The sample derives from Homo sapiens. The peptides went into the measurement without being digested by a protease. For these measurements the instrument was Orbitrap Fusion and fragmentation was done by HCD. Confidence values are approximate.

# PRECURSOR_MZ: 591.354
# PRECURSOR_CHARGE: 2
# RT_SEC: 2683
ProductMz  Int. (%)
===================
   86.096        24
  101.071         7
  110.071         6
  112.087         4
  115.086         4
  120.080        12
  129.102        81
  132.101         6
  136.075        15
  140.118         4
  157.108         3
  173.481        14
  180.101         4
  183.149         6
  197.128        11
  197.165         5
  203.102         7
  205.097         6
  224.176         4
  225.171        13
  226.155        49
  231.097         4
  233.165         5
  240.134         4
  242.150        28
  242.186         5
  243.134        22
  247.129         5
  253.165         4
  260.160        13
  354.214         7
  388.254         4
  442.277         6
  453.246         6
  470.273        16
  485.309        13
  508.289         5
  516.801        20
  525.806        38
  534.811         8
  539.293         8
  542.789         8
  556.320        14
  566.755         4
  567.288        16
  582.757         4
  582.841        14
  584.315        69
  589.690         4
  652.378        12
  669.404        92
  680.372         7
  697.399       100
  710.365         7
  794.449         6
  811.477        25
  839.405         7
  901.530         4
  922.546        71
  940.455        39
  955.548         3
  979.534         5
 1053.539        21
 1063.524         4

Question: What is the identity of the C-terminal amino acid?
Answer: Leucine or isoleucine (L/I)

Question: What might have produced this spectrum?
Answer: RIAENLPKQL, probability 99%

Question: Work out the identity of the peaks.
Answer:
mz,ion
132.101,y1
260.160,y2
388.254,y3
485.309,y4
470.273,b4
584.315,b5
697.399,b6
794.449,b7
922.546,b8
525.806,b9 2+
242.150,y2-H2O
243.134,y2-NH3
253.165,b2-NH3
453.246,b4-NH3
567.288,b5-NH3
680.372,b6-NH3
516.801,b9-H2O 2+
442.277,a4
556.320,a5
669.404,a6
582.841,prec-NH3 2+
226.155,int(PK)
354.214,int(PKQ)
86.096,imm. L/I
101.071,imm. Q
112.087,imm. R-NH3

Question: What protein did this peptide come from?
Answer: Zinc finger RNA-binding protein (ZFR, Q96KR1), residues 823 to 832.

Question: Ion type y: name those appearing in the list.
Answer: y1, y2, y3 and y4.

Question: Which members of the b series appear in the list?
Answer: b4, b5, b6, b7, b8 and b9.

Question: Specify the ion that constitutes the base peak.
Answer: The peak at m/z 697.399 comes from b6, that is, the first 6 residues (RIAENL), charge 1+.